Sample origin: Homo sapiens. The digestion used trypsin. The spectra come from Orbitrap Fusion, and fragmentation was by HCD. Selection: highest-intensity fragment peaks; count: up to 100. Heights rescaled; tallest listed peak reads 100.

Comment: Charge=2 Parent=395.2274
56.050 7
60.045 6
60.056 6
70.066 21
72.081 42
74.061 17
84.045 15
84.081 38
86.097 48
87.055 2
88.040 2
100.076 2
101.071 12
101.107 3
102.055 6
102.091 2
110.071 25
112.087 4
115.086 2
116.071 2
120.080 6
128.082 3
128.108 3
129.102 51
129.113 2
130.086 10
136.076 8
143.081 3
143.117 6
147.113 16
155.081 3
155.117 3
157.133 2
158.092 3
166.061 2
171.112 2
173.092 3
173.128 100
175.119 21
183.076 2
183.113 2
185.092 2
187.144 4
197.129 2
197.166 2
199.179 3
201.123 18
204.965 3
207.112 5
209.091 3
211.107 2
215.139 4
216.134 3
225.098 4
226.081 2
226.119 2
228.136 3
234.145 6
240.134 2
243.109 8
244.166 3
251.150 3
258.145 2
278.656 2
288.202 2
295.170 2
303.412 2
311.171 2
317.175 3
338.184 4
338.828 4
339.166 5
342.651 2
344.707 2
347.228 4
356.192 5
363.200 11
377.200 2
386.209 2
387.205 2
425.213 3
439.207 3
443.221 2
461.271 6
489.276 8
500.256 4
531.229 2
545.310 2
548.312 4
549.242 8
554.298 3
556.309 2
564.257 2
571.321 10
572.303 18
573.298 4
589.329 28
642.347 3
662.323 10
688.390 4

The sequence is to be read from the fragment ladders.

The precursor sits at m/z 395.2274 with charge 2+, so the neutral mass is 788.440 Da.

y series from the C-terminal end, starting value H2O + H+ (19.018):
y1 147.113: +128.095 = K
y2 234.145: +87.032 = S
y3 347.228: +113.083 = L/I
y4 461.271: +114.043 = N
y5 589.329: +128.058 = Q
MH+ minus the last y ion: 200.12 = a gap that could be L/I + S, or T + V

Take a proton (1.007) as the start and read the b series from the N-terminus:
b2 201.123: +200.116 = a gap that could be L/I + S, or T + V
b4 443.221: +242.098 = a gap that could be N + Q
b5 556.309: +113.088 = L/I
MH+ minus water minus the last b ion: 215.13 = a gap that could be K + S

Putting the steps together: [200.116]QNLSK. This is not a full sequence. Read L as L or I.

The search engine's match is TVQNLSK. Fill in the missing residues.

- TV: calculated 200.116, observed 200.116
The whole peptide comes to 788.439 Da, against 788.440 measured.

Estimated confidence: 0.99
Fragment annotation:
- 147.113: y1
- 234.145: y2
- 347.228: y3
- 461.271: y4
- 589.329: y5
- 295.170: y5^2
- 201.123: b2
- 443.221: b4
- 556.309: b5
- 129.102: y1-18
- 130.086: y1-17
- 216.134: y2-18
- 571.321: y5-18
- 572.303: y5-17
- 183.113: b2-18
- 311.171: b3-18
- 425.213: b4-18
- 74.061: a1
- 173.128: a2
- 228.136: internal VQ
- 243.109: internal QN
- 356.192: internal QNL
- 60.045: imm. S
- 72.081: imm. V
- 84.045: imm. Q-17
- 84.081: imm. K-17
- 86.097: imm. L/I
- 87.055: imm. N
- 101.071: imm. Q
- 101.107: imm. K